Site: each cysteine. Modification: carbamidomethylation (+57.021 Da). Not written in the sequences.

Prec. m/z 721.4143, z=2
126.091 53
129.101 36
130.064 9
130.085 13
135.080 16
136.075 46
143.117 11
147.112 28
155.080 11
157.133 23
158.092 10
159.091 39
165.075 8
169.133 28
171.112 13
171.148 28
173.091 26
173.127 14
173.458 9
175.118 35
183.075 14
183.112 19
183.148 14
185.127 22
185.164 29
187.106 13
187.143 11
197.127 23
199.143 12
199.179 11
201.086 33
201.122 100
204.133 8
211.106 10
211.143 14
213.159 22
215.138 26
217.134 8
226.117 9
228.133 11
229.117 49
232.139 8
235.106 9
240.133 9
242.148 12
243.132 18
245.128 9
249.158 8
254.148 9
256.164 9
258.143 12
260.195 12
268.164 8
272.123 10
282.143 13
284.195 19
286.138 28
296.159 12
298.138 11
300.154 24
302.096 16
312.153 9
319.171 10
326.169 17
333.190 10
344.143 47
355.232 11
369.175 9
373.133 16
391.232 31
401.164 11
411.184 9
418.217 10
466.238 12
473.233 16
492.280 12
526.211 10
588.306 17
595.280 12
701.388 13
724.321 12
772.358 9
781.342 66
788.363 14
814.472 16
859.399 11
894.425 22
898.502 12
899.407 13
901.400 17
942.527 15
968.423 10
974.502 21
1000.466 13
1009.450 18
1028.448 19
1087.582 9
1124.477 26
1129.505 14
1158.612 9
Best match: VLAAICASPTILGR [fairly high]
Modified residues: only the fixed ones
Molecular formula: C63H112N18O18S
Monoisotopic mass: 1440.8123 Da
Matched intensity: 11%
Backbone bonds with an ion: 7 of 13
Interpreted peaks: y1-NH3 158.092 | y1 175.118 | a2 185.164 | b2 213.159 | y2 232.139 | b3 284.195 | b4 355.232 | y8 814.472 | y9 974.502 | y10 1087.582 | y11 1158.612

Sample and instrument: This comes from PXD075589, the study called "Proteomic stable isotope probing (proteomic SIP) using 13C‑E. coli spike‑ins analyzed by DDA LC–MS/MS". Benchmarking of proteomic stable isotope probing: peptides from E. coli grown with defined 13C enrichment (2%, 5%, 50%) were spiked into mouse fecal microbiome peptides at 10:1 or 100:1 ratios, in triplicate. The aim was to assess detection and atom% quantification of labeled peptides in a complex community background. Experimental condition: organism: mouse gut microbiome with Escherichia coli spike-in; material: feces peptides spiked with E. coli peptides; treatment: 13C-labeled E. coli peptide spike-in; dose: 50 atom% 13C. The proteins had been digested by trypsin. Instrument: Orbitrap Fusion; fragmentation: HCD.